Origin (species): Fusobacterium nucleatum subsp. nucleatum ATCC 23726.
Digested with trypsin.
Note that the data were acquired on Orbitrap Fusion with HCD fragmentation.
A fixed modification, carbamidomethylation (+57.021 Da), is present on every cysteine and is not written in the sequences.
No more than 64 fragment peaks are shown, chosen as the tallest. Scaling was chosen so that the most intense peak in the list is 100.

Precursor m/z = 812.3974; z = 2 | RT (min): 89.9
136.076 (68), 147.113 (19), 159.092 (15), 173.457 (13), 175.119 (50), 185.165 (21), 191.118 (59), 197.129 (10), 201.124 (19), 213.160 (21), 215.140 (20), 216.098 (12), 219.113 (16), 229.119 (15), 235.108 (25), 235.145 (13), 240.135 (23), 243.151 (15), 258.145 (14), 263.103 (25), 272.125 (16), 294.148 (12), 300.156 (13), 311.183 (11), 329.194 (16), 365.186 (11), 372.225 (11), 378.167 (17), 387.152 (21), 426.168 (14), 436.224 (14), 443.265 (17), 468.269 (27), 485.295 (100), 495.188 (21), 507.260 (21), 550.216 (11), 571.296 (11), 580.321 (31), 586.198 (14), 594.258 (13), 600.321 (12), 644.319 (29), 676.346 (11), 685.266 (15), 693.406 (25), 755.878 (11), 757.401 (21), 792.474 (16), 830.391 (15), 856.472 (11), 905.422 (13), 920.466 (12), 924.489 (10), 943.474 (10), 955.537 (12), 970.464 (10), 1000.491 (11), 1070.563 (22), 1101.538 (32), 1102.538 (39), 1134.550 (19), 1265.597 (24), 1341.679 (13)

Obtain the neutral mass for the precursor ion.
Neutral mass = 2 × (m/z − 1.00728) = 1622.780 Da.

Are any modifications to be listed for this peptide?
Yes, the peptide has oxidation on M14.

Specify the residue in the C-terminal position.
K, that is, lysine.

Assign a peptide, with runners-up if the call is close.
AFDGVDYVIHAAAM[Oxidation]K
Est. probability: 99%

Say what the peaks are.
  136.08 imm(Y)
  147.11 y1
  191.12 a2
  219.11 b2
  272.13 int. DGV
  294.15 y2
  365.19 y3
  372.23 y4-CH4SO
  378.17 int. VDY
  387.15 int. DGVD
  436.22 y4
  443.27 y5-CH4SO
  507.26 y5
  580.32 y6-CH4SO
  644.32 y6
  693.41 y7-CH4SO
  757.40 y7
  792.47 y8-CH4SO
  856.47 y8
  955.54 y9-CH4SO
  1070.56 y10-CH4SO
  1341.68 y13-CH4SO
Likely also present: DFYCVILDDPGRR, charge 2, m/z 813.39; its peaks: y1 175.12, b2 263.10, b3 426.17, y4 485.30, b4 586.20, y5 600.32, b5 685.27